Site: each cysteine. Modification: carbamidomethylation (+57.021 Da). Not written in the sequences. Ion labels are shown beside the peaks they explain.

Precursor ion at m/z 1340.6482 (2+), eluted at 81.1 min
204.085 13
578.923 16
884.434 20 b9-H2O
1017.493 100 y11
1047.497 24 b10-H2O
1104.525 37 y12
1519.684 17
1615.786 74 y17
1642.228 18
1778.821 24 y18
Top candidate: GELETLGTTYPAETLSPGGNATQSGTK
Chance of being right: 60%
Runners-up: none in contention
Measured neutral mass: 2679.282 Da

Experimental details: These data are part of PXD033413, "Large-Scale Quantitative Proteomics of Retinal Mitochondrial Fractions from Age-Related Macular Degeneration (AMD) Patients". Taxon: Homo sapiens. Recorded for this sample: material: retinal pigment epithelium, organelle-enriched fraction; clinical group: early AMD (Minnesota Grading System stage 2). Cleaved with trypsin. Mass spectrometer: Orbitrap Fusion Lumos.